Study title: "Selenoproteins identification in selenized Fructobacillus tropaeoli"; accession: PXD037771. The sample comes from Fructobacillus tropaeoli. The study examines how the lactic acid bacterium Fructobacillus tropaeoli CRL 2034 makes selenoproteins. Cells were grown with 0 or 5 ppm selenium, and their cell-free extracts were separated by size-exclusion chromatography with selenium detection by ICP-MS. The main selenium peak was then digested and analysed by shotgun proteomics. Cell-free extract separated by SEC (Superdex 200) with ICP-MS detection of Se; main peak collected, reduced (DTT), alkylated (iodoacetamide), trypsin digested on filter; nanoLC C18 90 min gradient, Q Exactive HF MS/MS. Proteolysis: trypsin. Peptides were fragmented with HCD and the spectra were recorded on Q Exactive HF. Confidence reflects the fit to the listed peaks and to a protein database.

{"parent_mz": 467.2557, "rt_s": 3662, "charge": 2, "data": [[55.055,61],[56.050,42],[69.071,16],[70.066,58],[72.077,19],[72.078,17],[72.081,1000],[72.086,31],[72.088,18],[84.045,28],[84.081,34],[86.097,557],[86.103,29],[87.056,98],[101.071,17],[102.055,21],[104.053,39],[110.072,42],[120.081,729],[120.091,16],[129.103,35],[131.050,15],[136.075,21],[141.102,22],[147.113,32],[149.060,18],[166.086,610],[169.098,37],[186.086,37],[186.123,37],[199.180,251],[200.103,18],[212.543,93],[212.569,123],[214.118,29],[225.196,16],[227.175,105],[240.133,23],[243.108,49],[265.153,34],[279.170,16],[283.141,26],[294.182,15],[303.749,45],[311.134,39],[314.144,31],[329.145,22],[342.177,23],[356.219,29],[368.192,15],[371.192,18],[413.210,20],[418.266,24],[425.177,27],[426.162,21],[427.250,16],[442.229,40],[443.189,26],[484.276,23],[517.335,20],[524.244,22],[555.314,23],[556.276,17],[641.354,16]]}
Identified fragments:
mz,ion
72.08,immonium V
120.08,immonium F
166.09,y1+
86.10,immonium L/I
199.18,a2+
227.18,b2+
87.06,immonium N
243.11,internal GAN
186.09,internal AN
186.12,internal NV-CO
265.15,y2+
314.14,internal AGAN
356.22,b3+
214.12,internal NV
84.05,immonium E-H2O
555.31,b6+
342.18,internal GANV
484.28,b5+
329.15,internal EAGA
102.06,immonium E
371.19,internal IEAG
200.10,internal AGA
427.25,b4+
Peptide call: LIEAGANVF
Probability correct: 99%
Modified residues: none; Formula: C43H68N10O13; Monoisotopic mass: 932.4967 Da; Error: +0.1 ppm; Cleavages seen: 7 of 8; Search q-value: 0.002; Protein: Pyruvate kinase (FTRO_0020520, A0A3F3GXP2); Species: Fructobacillus tropaeoli; Precursor neutral mass: 932.497 Da; Specificity: one end was not made by the enzyme; Order not shown by the fragments: none